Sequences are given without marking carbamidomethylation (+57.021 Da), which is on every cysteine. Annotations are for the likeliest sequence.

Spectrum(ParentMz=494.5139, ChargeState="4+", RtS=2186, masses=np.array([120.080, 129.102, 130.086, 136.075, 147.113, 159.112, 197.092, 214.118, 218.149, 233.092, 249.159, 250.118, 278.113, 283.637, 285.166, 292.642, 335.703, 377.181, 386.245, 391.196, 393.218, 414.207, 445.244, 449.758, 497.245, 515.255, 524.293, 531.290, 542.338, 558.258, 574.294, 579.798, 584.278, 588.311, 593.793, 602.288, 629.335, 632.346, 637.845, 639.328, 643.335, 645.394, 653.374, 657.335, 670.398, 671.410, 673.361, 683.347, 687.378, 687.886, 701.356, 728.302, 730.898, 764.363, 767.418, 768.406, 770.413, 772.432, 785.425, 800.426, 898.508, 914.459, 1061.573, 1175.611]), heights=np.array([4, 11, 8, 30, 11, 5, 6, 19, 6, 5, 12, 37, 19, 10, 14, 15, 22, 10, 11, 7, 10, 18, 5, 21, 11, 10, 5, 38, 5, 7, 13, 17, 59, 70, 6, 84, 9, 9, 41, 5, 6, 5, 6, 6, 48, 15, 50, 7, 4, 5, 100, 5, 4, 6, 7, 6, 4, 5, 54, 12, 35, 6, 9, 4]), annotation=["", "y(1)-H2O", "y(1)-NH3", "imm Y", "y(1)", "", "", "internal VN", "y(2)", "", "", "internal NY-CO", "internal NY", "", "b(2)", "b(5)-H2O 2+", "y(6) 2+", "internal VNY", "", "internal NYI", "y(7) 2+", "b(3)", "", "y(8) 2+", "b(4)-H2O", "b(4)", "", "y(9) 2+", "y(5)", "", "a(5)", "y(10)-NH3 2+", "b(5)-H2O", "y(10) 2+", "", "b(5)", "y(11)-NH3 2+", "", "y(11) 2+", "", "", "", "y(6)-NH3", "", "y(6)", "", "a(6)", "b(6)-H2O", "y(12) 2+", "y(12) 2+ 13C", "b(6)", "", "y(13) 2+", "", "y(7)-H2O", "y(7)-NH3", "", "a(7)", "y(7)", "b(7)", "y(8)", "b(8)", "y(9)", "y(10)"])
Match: RQETSVVNYIDQRPAAK [confident]
Mods: none | Calculated monoisotopic mass: 1974.0283 Da | Precursor error: -0.9 ppm | Intensity explained: 88% | Bonds covered: 13 of 16 | Measured neutral mass: 1974.026 Da | Residues the ladder does not order: R1-Q2, R13-A15

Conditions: Taxonomy: Homo sapiens. Dissociation method: HCD.